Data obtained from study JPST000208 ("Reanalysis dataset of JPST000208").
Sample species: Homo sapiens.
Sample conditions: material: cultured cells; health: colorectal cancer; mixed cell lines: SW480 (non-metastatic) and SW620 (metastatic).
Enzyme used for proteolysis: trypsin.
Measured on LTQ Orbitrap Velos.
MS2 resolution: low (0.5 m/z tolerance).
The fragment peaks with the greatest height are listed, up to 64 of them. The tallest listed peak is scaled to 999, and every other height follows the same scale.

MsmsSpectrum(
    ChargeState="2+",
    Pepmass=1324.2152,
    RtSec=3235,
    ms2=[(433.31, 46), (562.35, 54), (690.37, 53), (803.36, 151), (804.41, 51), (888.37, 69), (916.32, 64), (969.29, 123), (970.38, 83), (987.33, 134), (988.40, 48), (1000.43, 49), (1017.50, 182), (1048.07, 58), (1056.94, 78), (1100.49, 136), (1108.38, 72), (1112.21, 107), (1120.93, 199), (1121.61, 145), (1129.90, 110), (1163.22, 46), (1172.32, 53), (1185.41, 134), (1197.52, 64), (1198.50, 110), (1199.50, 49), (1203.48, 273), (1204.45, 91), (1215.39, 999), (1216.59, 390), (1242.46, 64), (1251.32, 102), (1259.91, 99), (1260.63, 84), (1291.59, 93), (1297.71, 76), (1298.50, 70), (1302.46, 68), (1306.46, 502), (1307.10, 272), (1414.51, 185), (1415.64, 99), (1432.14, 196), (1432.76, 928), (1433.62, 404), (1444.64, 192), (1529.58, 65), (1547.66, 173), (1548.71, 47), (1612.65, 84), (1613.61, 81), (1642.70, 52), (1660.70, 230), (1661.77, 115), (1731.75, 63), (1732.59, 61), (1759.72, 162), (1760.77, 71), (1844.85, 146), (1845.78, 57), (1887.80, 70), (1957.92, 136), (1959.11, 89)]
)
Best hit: FLEQQNKVLDTKWTLLQEQGTK [high, 99%]
Mods: none
Formula: C119H191N31O37
Theoretical neutral mass: 2646.4017 Da
Mass error: +5.3 ppm
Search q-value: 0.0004
Peak annotations: y(4) 433.31; y(5) 562.35; y(6) 690.37; y(7) 803.36; y(8) 916.32; y(9) 1017.50; y(10) 1203.48; y(12) 1432.76; y(13) 1547.66; y(14) 1660.70; y(15) 1759.72; y(16) 1887.80; y(19)++ 1129.90; b(7) 888.37; b(8) 987.33; b(9) 1100.49; b(10) 1215.39; b(12) 1444.64; b(14) 1731.75; b(15) 1844.85; b(16) 1957.92; y(9)-NH3 1000.43; y(12)-H2O 1414.51; y(13)-H2O 1529.58; y(14)-H2O 1642.70; b(8)-H2O 969.29; b(10)-H2O 1197.52; b(10)-NH3 1198.50; b(13)-H2O 1612.65; y(7) 13C 804.41; b(8) 13C 988.40; b(10)-NH3 13C 1199.50; y(10) 13C 1204.45; y(12)-H2O 13C 1415.64; y(12) 13C 1433.62; y(13) 13C 1548.71; b(13)-H2O 13C 1613.61; y(14) 13C 1661.77; b(14) 13C 1732.59; y(15) 13C 1760.77; b(15) 13C 1845.78; b(16) 13C 1959.11